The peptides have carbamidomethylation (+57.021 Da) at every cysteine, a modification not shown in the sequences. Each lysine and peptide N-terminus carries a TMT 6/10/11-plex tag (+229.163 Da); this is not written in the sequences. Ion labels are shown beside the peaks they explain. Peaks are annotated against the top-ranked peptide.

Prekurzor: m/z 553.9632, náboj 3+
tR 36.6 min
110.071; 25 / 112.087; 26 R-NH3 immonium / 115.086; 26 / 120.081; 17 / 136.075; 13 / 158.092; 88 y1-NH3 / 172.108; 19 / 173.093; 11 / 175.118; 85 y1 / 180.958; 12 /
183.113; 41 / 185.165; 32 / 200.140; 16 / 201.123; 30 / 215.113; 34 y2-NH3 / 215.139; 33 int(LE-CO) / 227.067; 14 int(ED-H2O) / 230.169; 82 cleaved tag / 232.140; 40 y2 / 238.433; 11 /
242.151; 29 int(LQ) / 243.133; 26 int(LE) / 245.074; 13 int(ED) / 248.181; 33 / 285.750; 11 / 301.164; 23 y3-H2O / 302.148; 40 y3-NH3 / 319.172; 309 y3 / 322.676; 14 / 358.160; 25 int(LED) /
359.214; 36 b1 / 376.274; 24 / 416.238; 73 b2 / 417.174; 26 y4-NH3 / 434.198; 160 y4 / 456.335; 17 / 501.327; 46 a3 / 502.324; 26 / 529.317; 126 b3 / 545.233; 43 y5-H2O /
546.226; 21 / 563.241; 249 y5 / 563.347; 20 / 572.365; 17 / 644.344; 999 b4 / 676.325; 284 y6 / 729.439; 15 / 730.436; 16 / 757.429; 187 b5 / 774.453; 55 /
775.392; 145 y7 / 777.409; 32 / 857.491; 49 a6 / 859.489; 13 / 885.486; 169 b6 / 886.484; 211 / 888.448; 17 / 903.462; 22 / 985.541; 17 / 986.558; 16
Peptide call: EGLDLQVLEDSGR [near certain]
Chemical formula: C67[13C]4H119N18[15N]O26 | Error: -0.0 ppm | Share of listed intensity explained: 80% | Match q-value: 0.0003

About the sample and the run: The material is from Homo sapiens. Experimental condition: material: vitreous humor. Protein digestion was performed with trypsin. Run on Orbitrap Exploris 480, fragmented with HCD.